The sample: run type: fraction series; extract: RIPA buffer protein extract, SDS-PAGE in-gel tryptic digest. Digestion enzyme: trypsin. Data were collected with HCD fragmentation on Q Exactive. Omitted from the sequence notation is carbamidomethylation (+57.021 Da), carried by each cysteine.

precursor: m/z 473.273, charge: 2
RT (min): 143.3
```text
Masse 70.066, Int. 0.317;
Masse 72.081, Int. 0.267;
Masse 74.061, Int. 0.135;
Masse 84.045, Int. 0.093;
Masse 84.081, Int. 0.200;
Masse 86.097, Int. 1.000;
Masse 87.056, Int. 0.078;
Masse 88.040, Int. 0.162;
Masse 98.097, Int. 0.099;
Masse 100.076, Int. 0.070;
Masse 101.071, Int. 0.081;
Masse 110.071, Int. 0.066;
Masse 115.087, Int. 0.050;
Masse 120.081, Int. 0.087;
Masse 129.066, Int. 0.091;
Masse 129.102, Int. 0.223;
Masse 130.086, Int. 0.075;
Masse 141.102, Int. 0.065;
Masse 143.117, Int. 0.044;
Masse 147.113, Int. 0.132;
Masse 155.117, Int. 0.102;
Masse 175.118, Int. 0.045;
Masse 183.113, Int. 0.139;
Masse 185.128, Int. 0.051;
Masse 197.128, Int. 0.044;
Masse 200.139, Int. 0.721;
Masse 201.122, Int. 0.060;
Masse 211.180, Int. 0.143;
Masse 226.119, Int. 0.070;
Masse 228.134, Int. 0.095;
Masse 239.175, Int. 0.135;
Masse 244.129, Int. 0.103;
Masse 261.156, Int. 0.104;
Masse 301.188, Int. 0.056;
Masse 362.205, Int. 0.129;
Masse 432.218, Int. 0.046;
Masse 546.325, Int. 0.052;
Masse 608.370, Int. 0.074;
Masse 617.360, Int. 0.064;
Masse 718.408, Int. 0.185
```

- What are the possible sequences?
  NITAAITNK (99%)

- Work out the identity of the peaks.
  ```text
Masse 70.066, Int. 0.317 [?];
Masse 72.081, Int. 0.267 [?];
Masse 74.061, Int. 0.135 [Imm-T];
Masse 84.045, Int. 0.093 [?];
Masse 84.081, Int. 0.200 [Imm-K-NH3];
Masse 86.097, Int. 1.000 [Imm-L/I];
Masse 87.056, Int. 0.078 [a1];
Masse 88.040, Int. 0.162 [?];
Masse 98.097, Int. 0.099 [?];
Masse 100.076, Int. 0.070 [?];
Masse 101.071, Int. 0.081 [?];
Masse 110.071, Int. 0.066 [?];
Masse 115.087, Int. 0.050 [?];
Masse 120.081, Int. 0.087 [?];
Masse 129.066, Int. 0.091 [?];
Masse 129.102, Int. 0.223 [y1-H2O];
Masse 130.086, Int. 0.075 [y1-NH3];
Masse 141.102, Int. 0.065 [?];
Masse 143.117, Int. 0.044 [?];
Masse 147.113, Int. 0.132 [y1];
Masse 155.117, Int. 0.102 [?];
Masse 175.118, Int. 0.045 [?];
Masse 183.113, Int. 0.139 [?];
Masse 185.128, Int. 0.051 [int AI];
Masse 197.128, Int. 0.044 [?];
Masse 200.139, Int. 0.721 [a2];
Masse 201.122, Int. 0.060 [?];
Masse 211.180, Int. 0.143 [?];
Masse 226.119, Int. 0.070 [?];
Masse 228.134, Int. 0.095 [b2];
Masse 239.175, Int. 0.135 [?];
Masse 244.129, Int. 0.103 [y2-NH3];
Masse 261.156, Int. 0.104 [y2];
Masse 301.188, Int. 0.056 [a3];
Masse 362.205, Int. 0.129 [y3];
Masse 432.218, Int. 0.046 [?];
Masse 546.325, Int. 0.052 [y5];
Masse 608.370, Int. 0.074 [?];
Masse 617.360, Int. 0.064 [y6];
Masse 718.408, Int. 0.185 [y7]
```

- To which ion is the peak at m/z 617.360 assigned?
  The peak at m/z 617.360 comes from y6, that is, the last 6 residues (AAITNK), charge 1+.